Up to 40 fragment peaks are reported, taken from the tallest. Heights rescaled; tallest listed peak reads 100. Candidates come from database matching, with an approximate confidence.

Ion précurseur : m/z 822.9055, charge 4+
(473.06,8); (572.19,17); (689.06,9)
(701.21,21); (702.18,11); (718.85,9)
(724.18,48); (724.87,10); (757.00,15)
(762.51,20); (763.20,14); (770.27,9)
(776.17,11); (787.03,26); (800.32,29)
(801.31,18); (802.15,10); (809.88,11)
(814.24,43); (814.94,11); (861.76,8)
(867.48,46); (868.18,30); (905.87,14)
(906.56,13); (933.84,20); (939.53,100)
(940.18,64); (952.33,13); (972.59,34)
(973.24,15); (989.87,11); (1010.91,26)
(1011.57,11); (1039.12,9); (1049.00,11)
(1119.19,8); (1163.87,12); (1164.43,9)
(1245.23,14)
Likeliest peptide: SGNDVTDISDDRFPKPPEIANGYVEHLFR, 99%
Modified residues: none
Calculated monoisotopic mass: 3287.5847 Da
Error: +2.5 ppm
Matched intensity: 63%
Bond coverage: 15 of 28
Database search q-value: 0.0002
Protein match: Haptoglobin-related protein (HPR, P00739)
Protein positions: 22-50
Species: Homo sapiens
Observed mass: 3287.593 Da
Fragment annotation: y4 (572.19), y5 (701.21), y6 (800.32), y16++ (933.84), y19+++ (762.51), y22+++ (867.48), y23+++ (905.87), y24+++ (939.53), y25+++ (972.59), y26+++ (1010.91), y27+++ (1049.00), b5 (473.06), b7 (689.06), b11 (1119.19), b22++ (1163.87), b22+++ (776.17), b23++ (1245.23), b25+++ (906.56), b26+++ (952.33), b27+++ (989.87), y18+++ or y12++ (724.18), y5 13C (702.18), y6 13C (801.31)

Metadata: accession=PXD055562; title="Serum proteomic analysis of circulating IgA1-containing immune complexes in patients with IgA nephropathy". The sample was obtained from Homo sapiens. The protein sample was treated with trypsin for digestion. Run on LTQ Orbitrap Velos. Expect fragment mass errors of up to 0.5 m/z.